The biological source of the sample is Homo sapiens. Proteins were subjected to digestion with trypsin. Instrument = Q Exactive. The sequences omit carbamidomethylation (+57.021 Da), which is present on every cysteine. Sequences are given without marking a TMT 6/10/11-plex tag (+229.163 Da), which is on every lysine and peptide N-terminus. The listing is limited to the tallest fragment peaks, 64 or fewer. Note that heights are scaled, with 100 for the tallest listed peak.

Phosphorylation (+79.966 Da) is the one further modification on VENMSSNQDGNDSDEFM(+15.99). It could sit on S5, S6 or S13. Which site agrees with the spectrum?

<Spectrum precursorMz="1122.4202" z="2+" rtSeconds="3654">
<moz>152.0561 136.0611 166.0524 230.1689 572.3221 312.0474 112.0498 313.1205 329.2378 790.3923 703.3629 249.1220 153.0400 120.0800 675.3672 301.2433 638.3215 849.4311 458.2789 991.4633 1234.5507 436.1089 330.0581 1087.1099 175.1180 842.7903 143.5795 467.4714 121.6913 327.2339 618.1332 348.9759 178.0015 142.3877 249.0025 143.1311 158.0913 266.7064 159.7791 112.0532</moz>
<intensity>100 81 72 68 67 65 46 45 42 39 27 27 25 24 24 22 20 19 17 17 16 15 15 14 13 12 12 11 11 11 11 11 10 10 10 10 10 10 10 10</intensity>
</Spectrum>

The modified site is S13, giving VENMSSNQDGNDS(+79.97)DEFM(+15.99). Looking at b7 at 991.4633 and b9 at 1234.5507, the match is with S13, not with S6. The modification must be on S13, not on S5, to fit b5 at 790.3923, b7 at 991.4633 and b9 at 1234.5507.

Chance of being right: 0.99
Explained peaks: F immonium (120.08) | y1 (166.05) | tag ion (230.17) | y2-64 (249.12) | a1 (301.24) | y2 (313.12) | b1 (329.24) | b2 (458.28) | b3 (572.32) | a4 (675.37) | b4 (703.36) | b5 (790.39) | b7 (991.46) | b9 (1234.55)